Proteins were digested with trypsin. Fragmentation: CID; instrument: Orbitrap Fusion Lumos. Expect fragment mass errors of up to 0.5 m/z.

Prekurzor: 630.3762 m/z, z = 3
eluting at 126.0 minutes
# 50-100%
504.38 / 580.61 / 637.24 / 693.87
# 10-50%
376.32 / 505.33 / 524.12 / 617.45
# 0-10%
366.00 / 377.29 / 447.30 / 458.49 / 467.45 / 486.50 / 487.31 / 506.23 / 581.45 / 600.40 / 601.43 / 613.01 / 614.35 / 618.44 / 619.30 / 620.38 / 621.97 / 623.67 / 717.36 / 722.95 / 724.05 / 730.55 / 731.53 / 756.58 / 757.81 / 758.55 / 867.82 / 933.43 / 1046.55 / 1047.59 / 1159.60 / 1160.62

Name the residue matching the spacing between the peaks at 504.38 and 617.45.
The distance between the peaks is 113.07, which fits the residue mass of leucine or isoleucine (L/I), 113.08.

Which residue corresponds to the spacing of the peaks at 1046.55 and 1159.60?
The peaks are 113.05 apart, matching leucine or isoleucine (L/I) with residue mass 113.08.

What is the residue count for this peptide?
13 residues.

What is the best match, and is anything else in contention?
(tmt)-SSQGQSELILLQK(tmt) (99%)

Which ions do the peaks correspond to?
376.32 is y1, 377.29 is y1 13C, 467.45 is b7^2+, 487.31 is y2-NH3, 504.38 is y2, 505.33 is y2 13C, 524.12 is b8^2+, 580.61 is b9^2+, 600.40 is y3-NH3, 617.45 is y3, 618.44 is y3 13C, 637.24 is b10^2+, 693.87 is b11^2+, 717.36 is b5, 730.55 is y4, 933.43 is b7, 1046.55 is b8, 1159.60 is b9